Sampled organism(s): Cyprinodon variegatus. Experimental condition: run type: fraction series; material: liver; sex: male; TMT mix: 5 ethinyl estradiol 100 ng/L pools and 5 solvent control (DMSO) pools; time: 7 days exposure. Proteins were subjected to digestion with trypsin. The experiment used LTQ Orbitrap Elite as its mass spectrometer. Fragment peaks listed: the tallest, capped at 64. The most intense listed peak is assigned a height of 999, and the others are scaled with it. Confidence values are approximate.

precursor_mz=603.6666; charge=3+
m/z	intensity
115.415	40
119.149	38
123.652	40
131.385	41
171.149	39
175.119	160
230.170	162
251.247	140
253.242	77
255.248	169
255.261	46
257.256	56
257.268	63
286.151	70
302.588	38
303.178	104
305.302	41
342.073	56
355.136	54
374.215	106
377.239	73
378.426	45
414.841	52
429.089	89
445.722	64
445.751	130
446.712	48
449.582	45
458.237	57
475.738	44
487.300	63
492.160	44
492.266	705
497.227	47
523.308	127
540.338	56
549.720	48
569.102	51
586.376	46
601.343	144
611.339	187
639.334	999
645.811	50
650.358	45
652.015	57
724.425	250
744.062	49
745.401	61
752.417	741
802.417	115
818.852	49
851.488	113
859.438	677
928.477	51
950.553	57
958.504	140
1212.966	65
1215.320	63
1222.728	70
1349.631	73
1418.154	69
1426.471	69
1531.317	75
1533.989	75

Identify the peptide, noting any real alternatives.
1. (tmt)-FDFLVVGGGSGGLAGAR (confidence 0.99)

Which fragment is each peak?
175.119 y1
230.170 cleaved tag
286.151 y3-17
303.178 y3
374.215 y4
377.239 b1
487.300 y5
492.266 b2
601.343 y7
611.339 a3
639.334 b3
650.358 y15-18(2+)
724.425 a4
745.401 y9
752.417 b4
802.417 y10
851.488 b5
859.438 y11
950.553 b6
958.504 y12

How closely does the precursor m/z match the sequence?
The expected m/z is 603.6667, making the error -0.2 ppm.

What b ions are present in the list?
b1, b2, b3, b4, b5 and b6.

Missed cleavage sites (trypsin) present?
The peptide contains none.